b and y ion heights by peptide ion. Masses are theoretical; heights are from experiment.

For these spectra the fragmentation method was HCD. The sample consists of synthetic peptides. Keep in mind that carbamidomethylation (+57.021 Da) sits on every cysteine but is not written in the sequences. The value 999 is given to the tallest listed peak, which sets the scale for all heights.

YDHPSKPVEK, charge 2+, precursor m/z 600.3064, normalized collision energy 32
147.1128	100 <y1>
276.1554	110 <y2>
392.7318	70 <y7^2>
416.1565	500 <b3>
461.2613	350 <y8^2>
472.2766	440 <y4>
518.7747	60 <y9^2>
527.2536	90 <b9^2>
687.4036	90 <y6>
728.3362	90 <b6>
784.4564	999 <y7>

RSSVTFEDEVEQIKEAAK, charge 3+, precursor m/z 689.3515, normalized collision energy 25
147.1128	529 <y1>
218.1499	270 <y2>
289.1870	370 <y3>
331.1725	20 <b3>
394.2372	190 <y7^2>
404.2034	100 <b7^2>
418.2296	390 <y4>
430.2408	250 <b4>
458.7585	390 <y8^2>
461.7169	150 <b8^2>
508.2928	569 <y9^2>
526.2382	360 <b9^2>
531.2885	340 <b5>
546.3246	500 <y5>
572.8140	480 <y10^2>
575.7724	270 <b10^2>
630.3275	290 <y11^2>
640.2937	240 <b11^2>
659.4086	480 <y6>
678.3569	450 <b6>
694.8488	110 <y12^2>
704.3230	220 <b12^2>
760.8650	110 <b13^2>
768.3831	20 <y13^2>
787.4672	519 <y7>
807.3995	430 <b7>
818.9069	60 <y14^2>
824.9125	40 <b14^2>
889.4338	460 <b15^2>
911.9571	50 <y16^2>
916.5098	919 <y8>
922.4265	609 <b8>
924.9523	370 <b16^2>
955.4731	70 <y17^2>
960.4709	440 <b17^2>
1015.5782	260 <y9>
1051.4691	999 <b9>
1144.6208	40 <y10>
1150.5375	360 <b10>
1259.6478	110 <y11>
1279.5801	160 <b11>
1407.6387	110 <b12>
1520.7228	130 <b13>

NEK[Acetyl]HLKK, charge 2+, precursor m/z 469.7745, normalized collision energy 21
147.1128	999 <y1>
244.0928	400 <b2>
275.2078	340 <y2>
348.2318	300 <y5^2>
388.2918	240 <y3>
396.7218	290 <b6^2>
412.7531	430 <y6^2>
414.1983	220 <b3>
525.3508	340 <y4>
551.2573	350 <b4>
664.3413	589 <b5>
695.4563	929 <y5>
792.4363	919 <b6>
824.4988	50 <y6>

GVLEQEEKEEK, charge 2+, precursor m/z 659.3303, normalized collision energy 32
147.1128	260 <y1>
157.0972	480 <b2>
270.1812	440 <b3>
276.1554	290 <y2>
396.1927	10 <y6^2>
399.2238	120 <b4>
405.1980	150 <y3>
460.2220	120 <y7^2>
524.7433	300 <y8^2>
527.2824	30 <b5>
533.2930	280 <y4>
581.2853	999 <y9^2>
630.8195	90 <y10^2>
656.3250	40 <b6>
662.3356	280 <y5>
785.3676	50 <b7>
791.3781	430 <y6>
913.4625	30 <b8>
919.4367	539 <y7>
1042.5051	160 <b9>
1048.4794	799 <y8>
1161.5634	470 <y9>
1171.5477	100 <b10>

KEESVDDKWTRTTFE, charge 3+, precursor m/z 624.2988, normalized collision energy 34
148.0604	828 <y1>
258.1448	171 <b2>
295.1288	514 <y2>
387.1874	171 <b3>
474.2195	114 <b4>
534.7773	171 <y8^2>
559.2617	57 <b9^2>
573.2878	143 <b5>
592.2908	228 <y9^2>
649.8042	57 <y10^2>
653.3253	200 <y5>
687.8361	29 <b11^2>
688.3148	342 <b6>
699.3384	57 <y11^2>
742.8544	114 <y12^2>
754.3730	999 <y6>
788.8837	86 <b13^2>
803.3417	228 <b7>
807.3757	143 <y13^2>
862.4179	57 <b14^2>
871.8970	200 <y14^2>
931.4367	114 <b8>
940.4523	999 <y7>
1068.5472	86 <y8>
1183.5742	57 <y9>

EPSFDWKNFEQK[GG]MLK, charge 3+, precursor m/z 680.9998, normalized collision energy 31
147.1128	420 <y1>
227.1026	60 <b2>
260.1969	220 <y2>
391.2374	240 <y3>
519.2761	120 <y7^2>
576.2975	60 <y8^2>
633.3752	350 <y4>
640.3450	539 <y9^2>
733.3846	889 <y10^2>
761.4338	539 <y5>
790.8981	999 <y11^2>
864.4323	400 <y12^2>
890.4764	450 <y6>
907.9484	869 <y13^2>
956.4747	40 <y14^2>
1037.5448	230 <y7>
1151.5878	360 <y8>
1279.6827	50 <y9>

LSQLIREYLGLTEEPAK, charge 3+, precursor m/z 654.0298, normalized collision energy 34
147.1128	609 <y1>
201.1234	380 <b2>
218.1499	150 <y2>
315.2027	999 <y3>
329.1819	150 <b3>
444.2453	130 <y4>
479.2662	70 <y9^2>
573.2878	140 <y5>
674.3356	380 <y6>
703.3698	170 <y12^2>
759.9117	240 <y13^2>
787.4196	160 <y7>
816.4538	290 <y14^2>
840.4938	140 <b7>
844.4411	579 <y8>
871.9698	110 <b15^2>
880.4831	210 <y15^2>
923.9991	360 <y16^2>
957.5251	140 <y9>
1003.5571	300 <b8>
1173.6626	230 <b10>

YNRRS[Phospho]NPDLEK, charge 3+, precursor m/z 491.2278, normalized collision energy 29
147.1128	360 <y1>
276.1554	60 <y2>
295.6615	60 <b4^2>
301.1632	30 <y5^2>
379.1607	110 <b5^2>
389.2395	150 <y3>
436.1822	110 <b6^2>
484.7085	50 <b7^2>
542.2220	999 <b8^2>
598.7640	260 <b9^2>
601.3192	150 <y5>
663.2853	629 <b10^2>
715.3621	80 <y6>
871.3571	40 <b6>

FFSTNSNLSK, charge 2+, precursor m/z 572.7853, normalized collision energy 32
147.1128	50 <y1>
234.1448	140 <y2>
295.1441	340 <b2>
347.2289	80 <y3>
382.1761	40 <b3>
461.2718	70 <y4>
499.2511	10 <y9^2>
548.3038	110 <y5>
662.3468	140 <y6>
763.3945	180 <y7>
850.4265	999 <y8>
997.4949	150 <y9>